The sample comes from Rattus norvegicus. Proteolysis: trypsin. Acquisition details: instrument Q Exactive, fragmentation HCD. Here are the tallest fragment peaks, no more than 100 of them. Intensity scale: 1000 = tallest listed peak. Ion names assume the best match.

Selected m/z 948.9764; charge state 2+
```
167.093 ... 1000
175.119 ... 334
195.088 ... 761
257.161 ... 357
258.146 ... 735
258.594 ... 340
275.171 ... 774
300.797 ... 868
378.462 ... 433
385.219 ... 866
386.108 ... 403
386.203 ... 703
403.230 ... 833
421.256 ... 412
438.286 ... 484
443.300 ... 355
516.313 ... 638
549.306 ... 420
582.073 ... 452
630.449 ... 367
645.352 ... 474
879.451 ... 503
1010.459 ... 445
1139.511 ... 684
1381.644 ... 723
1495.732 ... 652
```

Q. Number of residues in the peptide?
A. Length: 16 residues.

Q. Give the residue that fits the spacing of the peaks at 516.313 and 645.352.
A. They sit 129.039 apart, and that matches glutamate (E) (residue mass 129.043).

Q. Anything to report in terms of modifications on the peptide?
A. No modification to report.

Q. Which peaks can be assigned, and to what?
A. internal-GH-CO 167.093, internal-GH 195.088, y2-H2O 257.161, y2-NH3 258.146, y2 275.171, y3-H2O 385.219, y3-NH3 386.203, y3 403.230, b4 421.256, y4 516.313, b5 549.306, y5 645.352, b9 1010.459, b10 1139.511, b12 1381.644

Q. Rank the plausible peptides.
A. LLGHQQSDMELEIQQK, almost certain

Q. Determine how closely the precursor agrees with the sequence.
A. The mass error is -1.5 ppm, as the calculated m/z is 948.9778.

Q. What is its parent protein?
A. Isoleucine--tRNA ligase, mitochondrial (Iars2, A0A0G2K261), residues 75 to 90 (shared; other genes: 1).